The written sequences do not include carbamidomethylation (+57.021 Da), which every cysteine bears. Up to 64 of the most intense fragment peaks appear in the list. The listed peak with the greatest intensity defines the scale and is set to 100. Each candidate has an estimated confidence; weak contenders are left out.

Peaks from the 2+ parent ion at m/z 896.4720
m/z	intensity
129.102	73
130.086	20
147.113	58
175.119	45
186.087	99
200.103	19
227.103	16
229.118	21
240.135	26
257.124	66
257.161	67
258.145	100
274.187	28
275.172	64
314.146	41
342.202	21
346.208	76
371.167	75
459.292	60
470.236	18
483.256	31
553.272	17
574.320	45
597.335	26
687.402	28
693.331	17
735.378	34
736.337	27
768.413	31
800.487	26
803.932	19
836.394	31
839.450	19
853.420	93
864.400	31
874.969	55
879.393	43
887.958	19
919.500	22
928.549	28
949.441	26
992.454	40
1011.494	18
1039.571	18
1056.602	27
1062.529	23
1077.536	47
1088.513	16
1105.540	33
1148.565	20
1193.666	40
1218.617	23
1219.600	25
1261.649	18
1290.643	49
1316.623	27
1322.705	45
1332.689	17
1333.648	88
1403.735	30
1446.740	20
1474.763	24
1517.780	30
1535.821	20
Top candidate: (+43.01)-AAAGGVEHQQLLDLAQK, probability 99%
PTMs: carbamylation on the N-terminus | Chemical formula: C76H126N24O26 | Calculated monoisotopic mass: 1790.9275 Da | Cleavages seen: 16 of 16 | Protein: Cytochrome b-c1 complex subunit 1, mitochondrial (UQCRC1, P31930) | Location: 232-248 | Taxon: Homo sapiens | Residues whose order the peaks leave open: none
Fragment matches: y1 = 147.113, y2 = 275.172, y3 = 346.208, y4 = 459.292, y5 = 574.320, y6 = 687.402, y7 = 800.487, y8 = 928.549, y9 = 1056.602, y10 = 1193.666, y10 2+ = 597.335, y11 = 1322.705, y14 = 1535.821, y14 2+ = 768.413, y15 2+ = 803.932, y16 2+ = 839.450, b2 = 186.087, b3 = 257.124, b4 = 314.146, b5 = 371.167, b6 = 470.236, b8 = 736.337, b9 = 864.400, b10 = 992.454, b11 = 1105.540, b11 2+ = 553.272, b12 = 1218.617, b13 = 1333.648, b14 = 1446.740, b15 = 1517.780, y1-H2O = 129.102, y1-NH3 = 130.086, y2-H2O = 257.161, y2-NH3 = 258.145, y9-NH3 = 1039.571, b11-NH3 = 1088.513, b13-NH3 = 1316.623, a11 = 1077.536, p-NH3 2+ = 887.958, int AQ = 200.103, int VE = 229.118, int LLD = 342.202

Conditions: Sampled organism(s): Homo sapiens. Conditions of this sample: clinical group: histologically normal; time: adult; material: natural killer cells; extract: basic reversed-phase peptide fractionation; method: basic reversed-phase fractionation, LTQ Orbitrap Elite; fraction: 12. Spectra were acquired by HCD fragmentation.